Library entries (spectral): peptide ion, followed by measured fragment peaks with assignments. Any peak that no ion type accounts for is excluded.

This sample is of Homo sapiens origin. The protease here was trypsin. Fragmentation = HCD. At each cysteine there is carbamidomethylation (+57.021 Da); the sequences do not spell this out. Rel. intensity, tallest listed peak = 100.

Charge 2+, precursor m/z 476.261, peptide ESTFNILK
[
m/z 120.081 I 81 (Imm-F)
m/z 129.102 I 31 (y1-H2O)
m/z 130.086 I 37 (y1-NH3)
m/z 147.113 I 71 (y1)
m/z 189.087 I 20 (a2)
m/z 199.072 I 19 (b2-H2O)
m/z 200.140 I 16 (internal-NI-CO)
m/z 217.081 I 3 (b2)
m/z 221.129 I 29 (internal-TF-CO)
m/z 228.135 I 15 (internal-NI)
m/z 231.114 I 4 (internal-TF-H2O)
m/z 242.186 I 4 (y2-H2O)
m/z 249.124 I 8 (internal-TF)
m/z 260.197 I 72 (y2)
m/z 262.118 I 34 (internal-FN)
m/z 300.119 I 10 (b3-H2O)
m/z 317.699 I 3 (y5(2+))
m/z 341.219 I 9 (internal-NIL)
m/z 359.218 I 9 (y6-H2O(2+))
m/z 363.166 I 25 (internal-TFN)
m/z 368.225 I 3 (y6(2+))
m/z 373.281 I 25 (y3)
m/z 375.203 I 18 (internal-FNI)
m/z 402.732 I 3 (y7-H2O(2+))
m/z 447.187 I 12 (b4-H2O)
m/z 470.300 I 13 (y4-NH3)
m/z 487.324 I 100 (y4)
m/z 561.231 I 14 (b5-H2O)
m/z 617.365 I 8 (y5-NH3)
m/z 634.392 I 94 (y5)
m/z 674.312 I 28 (b6-H2O)
m/z 735.440 I 47 (y6)
m/z 822.472 I 13 (y7)
]
Match probability: 99%

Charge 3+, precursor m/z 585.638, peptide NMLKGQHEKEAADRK
[
m/z 104.053 I 12 (Imm-M)
m/z 110.072 I 21 (Imm-H)
m/z 129.102 I 42 (y1-H2O)
m/z 218.096 I 77 (a2)
m/z 246.091 I 68 (b2)
m/z 303.214 I 21 (y2)
m/z 359.174 I 32 (b3)
m/z 409.229 I 7 (y7(2+))
m/z 473.751 I 7 (y8(2+))
m/z 489.276 I 15 (y4)
m/z 547.623 I 20 (y14(3+))
m/z 560.318 I 26 (y5)
m/z 579.631 I 13 (parent-H2O(3+))
m/z 579.963 I 60 (parent-NH3(3+))
m/z 598.299 I 17 (b10(2+))
m/z 634.821 I 87 (y11(2+))
m/z 689.356 I 50 (y6)
m/z 698.869 I 90 (y12(2+))
m/z 746.407 I 15 (y13-H2O(2+))
m/z 755.409 I 100 (y13(2+))
m/z 817.455 I 36 (y7)
m/z 946.495 I 14 (y8)
]
Match probability: 99%

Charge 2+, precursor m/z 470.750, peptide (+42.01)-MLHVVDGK
[
m/z 110.071 I 46 (Imm-H)
m/z 129.102 I 58 (y1-H2O)
m/z 130.086 I 25 (y1-NH3)
m/z 147.112 I 26 (y1)
m/z 186.123 I 17 (y2-H2O)
m/z 187.107 I 7 (y2-NH3)
m/z 204.134 I 100 (y2)
m/z 237.134 I 5 (internal-HV)
m/z 251.149 I 9 (internal-LH)
m/z 301.149 I 5 (y3-H2O)
m/z 319.159 I 20 (y3)
m/z 327.682 I 34 (y6(2+))
m/z 350.219 I 5 (internal-LHV)
m/z 384.223 I 22 (y7(2+))
m/z 396.208 I 14 (a3)
m/z 418.229 I 22 (y4)
m/z 424.200 I 54 (b3)
m/z 451.230 I 30 (internal-HVVD)
m/z 517.297 I 46 (y5)
m/z 523.272 I 32 (b4)
m/z 654.355 I 42 (y6)
m/z 737.365 I 29 (b6)
m/z 767.439 I 17 (y7)
]
Match probability: 99%

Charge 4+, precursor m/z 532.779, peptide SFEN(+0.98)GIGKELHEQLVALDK
[
m/z 101.071 I 3 (Imm-Q)
m/z 102.055 I 7 (Imm-E)
m/z 110.071 I 11 (Imm-H)
m/z 120.081 I 43 (Imm-F)
m/z 129.102 I 25 (y1-H2O)
m/z 130.086 I 13 (y1-NH3)
m/z 143.118 I 6 (internal-GI-CO)
m/z 147.112 I 18 (y1)
m/z 171.112 I 4 (internal-GI)
m/z 186.122 I 3 (internal-GK)
m/z 207.112 I 100 (a2)
m/z 235.107 I 10 (b2)
m/z 262.139 I 12 (y2)
m/z 375.223 I 4 (y3)
m/z 446.260 I 10 (y4)
m/z 526.790 I 4 (y9(2+))
m/z 545.330 I 5 (y5)
m/z 550.645 I 6 (y15(3+))
m/z 588.989 I 6 (y16(3+))
m/z 589.322 I 8 (y16(3+)+i)
m/z 632.002 I 5 (y17(3+))
m/z 638.846 I 3 (y11-H2O(2+))
m/z 658.414 I 5 (y6)
m/z 711.903 I 3 (y12(2+))
m/z 740.410 I 12 (y13(2+))
m/z 786.470 I 3 (y7)
m/z 825.457 I 4 (y15(2+))
m/z 882.977 I 5 (y16(2+))
m/z 915.512 I 6 (y8)
]
Match probability: 99%

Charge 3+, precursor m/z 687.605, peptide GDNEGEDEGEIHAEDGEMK
[
m/z 110.071 I 24 (Imm-H)
m/z 129.102 I 100 (y1-H2O)
m/z 130.086 I 28 (y1-NH3)
m/z 145.061 I 12 (a2)
m/z 147.113 I 63 (y1)
m/z 159.077 I 14 (internal-EG-CO)
m/z 173.056 I 31 (b2)
m/z 187.071 I 29 (internal-EG)
m/z 216.098 I 24 (internal-NE-CO)
m/z 226.083 I 25 (internal-NE-H2O)
m/z 230.077 I 12 (internal-DN)
m/z 244.093 I 34 (internal-NE)
m/z 245.077 I 29 (internal-ED)
m/z 269.088 I 21 (b3-H2O)
m/z 270.072 I 12 (b3-NH3)
m/z 278.153 I 86 (y2)
m/z 284.088 I 14 (internal-GED-H2O)
m/z 287.099 I 28 (b3)
m/z 302.098 I 38 (internal-GED)
m/z 399.115 I 15 (b4-NH3)
m/z 416.141 I 14 (b4)
m/z 431.140 I 27 (internal-EGED)
m/z 453.171 I 15 (internal-HAED)
m/z 458.695 I 44 (y8(2+))
m/z 464.217 I 40 (y4)
m/z 515.237 I 28 (y9(2+))
m/z 579.243 I 25 (y5)
m/z 608.269 I 36 (y11(2+))
m/z 663.786 I 25 (y12-H2O(2+))
m/z 672.788 I 18 (y12(2+))
m/z 708.288 I 38 (y6)
m/z 730.303 I 44 (y13(2+))
m/z 779.324 I 95 (y7)
m/z 785.824 I 15 (y14-H2O(2+))
m/z 823.336 I 54 (y15(2+))
m/z 916.383 I 90 (y8)
m/z 1029.468 I 27 (y9)
]
Match probability: 99%